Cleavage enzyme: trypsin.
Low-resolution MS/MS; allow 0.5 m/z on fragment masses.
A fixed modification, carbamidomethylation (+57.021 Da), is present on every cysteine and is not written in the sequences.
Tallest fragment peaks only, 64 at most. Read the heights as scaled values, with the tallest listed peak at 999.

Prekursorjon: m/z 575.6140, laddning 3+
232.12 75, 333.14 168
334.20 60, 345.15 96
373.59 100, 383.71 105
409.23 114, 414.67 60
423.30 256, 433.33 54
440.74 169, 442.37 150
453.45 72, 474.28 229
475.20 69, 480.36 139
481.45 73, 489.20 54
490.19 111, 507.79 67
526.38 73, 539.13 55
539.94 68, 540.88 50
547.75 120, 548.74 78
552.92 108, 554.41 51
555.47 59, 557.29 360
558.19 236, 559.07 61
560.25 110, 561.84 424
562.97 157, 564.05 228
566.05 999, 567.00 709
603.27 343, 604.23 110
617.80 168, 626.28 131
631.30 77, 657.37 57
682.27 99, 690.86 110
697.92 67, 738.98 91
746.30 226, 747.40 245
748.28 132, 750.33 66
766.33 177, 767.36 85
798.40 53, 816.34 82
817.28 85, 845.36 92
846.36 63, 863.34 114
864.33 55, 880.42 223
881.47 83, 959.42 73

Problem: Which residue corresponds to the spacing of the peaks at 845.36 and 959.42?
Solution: That is a gap of 114.06, so it matches asparagine (N) (residue mass 114.04).

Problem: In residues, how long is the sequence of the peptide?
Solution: 15 residues long.

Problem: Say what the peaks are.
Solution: 232.12 (y2 +GR); 345.15 (y3 +L); 474.28 (y4 +E); 603.27 (y5 +E); 766.33 (y6 +Y); 383.71 (y6++); 880.42 (y7 +N); 440.74 (y7++); 490.19 (y8++ +V); 547.75 (y9++ +D); 489.20 (b4); 560.25 (b5 +A); 631.30 (b6 +A); 746.30 (b7 +D); 373.59 (b7++); 845.36 (b8 +V); 423.30 (b8++); 959.42 (b9 +N); 480.36 (b9++); 561.84 (b10++ +Y); 626.28 (b11++ +E); 690.86 (b12++ +E); 747.40 (b13++ +L); 863.34 (y7-NH3); 552.92 (b10-H2O++); 475.20 (y4 isotope); 604.23 (y5 isotope); 767.36 (y6 isotope); 846.36 (b8 isotope); 864.33 (y7-NH3 isotope); 881.47 (y7 isotope)

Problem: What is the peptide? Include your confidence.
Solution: KM(+15.99)NVAADVNYEELGR - 99%

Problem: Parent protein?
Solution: AAA+ ATPase domain-containing protein (CHLRE_10g439150v5, A8IIP7), residues 361 to 375.

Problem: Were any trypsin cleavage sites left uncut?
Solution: Number missed: 1, directly after K1.

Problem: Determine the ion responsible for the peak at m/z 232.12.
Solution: That peak, m/z 232.12, is y2: the last 2 residues (GR), charge 1+.

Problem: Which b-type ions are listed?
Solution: b4, b5, b6, b7, b8, b9, b10, b11, b12 and b13.